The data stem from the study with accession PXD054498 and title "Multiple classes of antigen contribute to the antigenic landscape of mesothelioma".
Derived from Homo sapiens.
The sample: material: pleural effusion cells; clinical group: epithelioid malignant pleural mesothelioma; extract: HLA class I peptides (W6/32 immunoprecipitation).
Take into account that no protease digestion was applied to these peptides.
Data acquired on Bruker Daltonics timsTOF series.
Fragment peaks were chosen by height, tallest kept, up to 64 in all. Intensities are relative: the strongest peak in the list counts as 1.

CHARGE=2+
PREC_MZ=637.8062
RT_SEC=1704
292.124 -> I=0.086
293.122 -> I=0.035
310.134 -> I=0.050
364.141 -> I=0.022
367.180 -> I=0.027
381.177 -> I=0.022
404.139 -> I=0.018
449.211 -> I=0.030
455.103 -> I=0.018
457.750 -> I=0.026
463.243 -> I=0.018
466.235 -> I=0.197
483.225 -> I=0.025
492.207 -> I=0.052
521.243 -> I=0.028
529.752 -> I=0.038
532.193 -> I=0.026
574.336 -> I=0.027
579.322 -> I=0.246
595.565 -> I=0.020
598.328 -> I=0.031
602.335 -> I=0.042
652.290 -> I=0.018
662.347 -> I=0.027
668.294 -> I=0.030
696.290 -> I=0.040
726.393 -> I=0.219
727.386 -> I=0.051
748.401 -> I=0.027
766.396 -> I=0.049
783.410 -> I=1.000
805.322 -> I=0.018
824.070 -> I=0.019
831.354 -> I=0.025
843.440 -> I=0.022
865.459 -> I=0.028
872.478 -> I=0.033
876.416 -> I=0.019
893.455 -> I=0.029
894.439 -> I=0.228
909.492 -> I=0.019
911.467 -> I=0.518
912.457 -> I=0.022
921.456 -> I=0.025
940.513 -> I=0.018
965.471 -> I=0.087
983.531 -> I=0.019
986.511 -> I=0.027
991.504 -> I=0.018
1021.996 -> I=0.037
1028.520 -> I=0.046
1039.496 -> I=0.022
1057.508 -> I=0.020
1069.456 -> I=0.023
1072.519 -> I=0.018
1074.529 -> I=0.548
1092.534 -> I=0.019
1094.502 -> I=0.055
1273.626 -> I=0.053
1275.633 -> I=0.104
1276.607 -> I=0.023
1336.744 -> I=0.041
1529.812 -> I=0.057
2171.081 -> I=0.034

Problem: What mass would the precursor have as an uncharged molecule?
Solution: The expression (m/z − 1.00728) × 2 evaluates to 1273.598 Da.

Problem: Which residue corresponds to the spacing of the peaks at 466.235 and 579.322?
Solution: Taking the difference yields 113.087, in agreement with leucine or isoleucine (L/I), residue mass 113.084.

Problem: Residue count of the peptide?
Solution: 10 residues long.

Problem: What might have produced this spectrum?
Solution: AEYQGFLRQY - firm

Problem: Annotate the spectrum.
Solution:
  783.410 y6
  1074.529 y8
  911.467 y7
  579.322 y4
  894.439 y7-NH3
  726.393 y5
  466.235 y3
  965.471 b8
  292.124 y2-H2O
  492.207 b4
  727.386 y5 13C
  310.134 y2
  766.396 y6-NH3
  696.290 b6
  293.122 y2-NH3
  668.294 a6
  449.211 y3-NH3
  532.193 b5-NH3
  483.225 b8++
  912.457 y7 13C
  364.141 b3
  1057.508 y8-NH3

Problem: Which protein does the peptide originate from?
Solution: Tyrosine-protein kinase Fes/Fps (FES, P07332), residues 259 to 268.

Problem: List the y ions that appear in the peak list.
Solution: y2, y3, y4, y5, y6, y7 and y8.

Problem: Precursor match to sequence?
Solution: Expected m/z 637.8118; deviation -8.8 ppm.

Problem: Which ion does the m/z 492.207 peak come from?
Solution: The peak at m/z 492.207 comes from b4, that is, the first 4 residues (AEYQ), charge 1+.